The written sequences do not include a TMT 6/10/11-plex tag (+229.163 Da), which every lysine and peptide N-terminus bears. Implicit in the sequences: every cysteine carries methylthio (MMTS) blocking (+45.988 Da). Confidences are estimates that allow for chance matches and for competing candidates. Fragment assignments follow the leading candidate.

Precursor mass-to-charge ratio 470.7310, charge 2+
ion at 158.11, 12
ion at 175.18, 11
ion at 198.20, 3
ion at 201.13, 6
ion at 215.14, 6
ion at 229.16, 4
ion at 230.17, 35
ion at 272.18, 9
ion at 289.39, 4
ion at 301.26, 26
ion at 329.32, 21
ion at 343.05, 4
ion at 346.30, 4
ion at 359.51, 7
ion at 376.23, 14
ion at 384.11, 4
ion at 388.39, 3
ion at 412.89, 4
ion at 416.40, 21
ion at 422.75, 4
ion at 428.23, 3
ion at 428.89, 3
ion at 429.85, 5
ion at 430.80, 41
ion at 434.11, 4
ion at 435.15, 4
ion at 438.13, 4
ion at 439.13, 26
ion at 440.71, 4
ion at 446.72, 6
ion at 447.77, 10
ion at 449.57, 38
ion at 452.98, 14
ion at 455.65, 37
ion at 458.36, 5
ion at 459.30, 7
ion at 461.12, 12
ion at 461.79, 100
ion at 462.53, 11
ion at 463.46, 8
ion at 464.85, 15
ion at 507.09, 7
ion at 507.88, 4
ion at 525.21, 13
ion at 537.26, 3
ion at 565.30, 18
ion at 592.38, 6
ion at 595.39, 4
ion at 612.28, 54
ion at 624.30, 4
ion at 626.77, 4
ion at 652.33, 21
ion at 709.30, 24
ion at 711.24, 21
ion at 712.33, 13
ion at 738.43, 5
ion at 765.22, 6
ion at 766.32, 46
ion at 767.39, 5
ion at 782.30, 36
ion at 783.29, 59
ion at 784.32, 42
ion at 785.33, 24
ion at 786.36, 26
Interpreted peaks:
m/z 175.18: y1+ +R
m/z 376.23: y4+ +SGG
m/z 525.21: y5+ +C
m/z 612.28: y6+ +S
m/z 329.32: b1+ +V
m/z 416.40: b2+ +S
m/z 565.30: b3+ +C
m/z 652.33: b4+ +S
m/z 709.30: b5+ +G
m/z 766.32: b6+ +G
m/z 158.11: y1-NH3+
m/z 215.14: y2-NH3+
m/z 272.18: y3-NH3+
m/z 301.26: a1+
m/z 388.39: a2+
m/z 537.26: a3+
m/z 624.30: a4+
m/z 461.79: precursor-H2O++
m/z 767.39: b6+ iso1
Best candidate: VSCSGGR
Confidence in the match: firm
Molecular formula: C33[13C]4H66N11[15N]O12S2
Monoisotopic mass: 939.4469 Da
Share of listed intensity explained: 41%
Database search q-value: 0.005
Protein: Collagen alpha-3(VI) chain (COL6A3, P12111)
Measured neutral mass: 939.447 Da
Order not fixed by the main ion series: none

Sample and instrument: The analysed material came from Homo sapiens. Proteolysis: trypsin. The spectra come from Orbitrap Fusion Lumos, and fragmentation was by CID. Fragment m/z values are accurate only to about 0.5.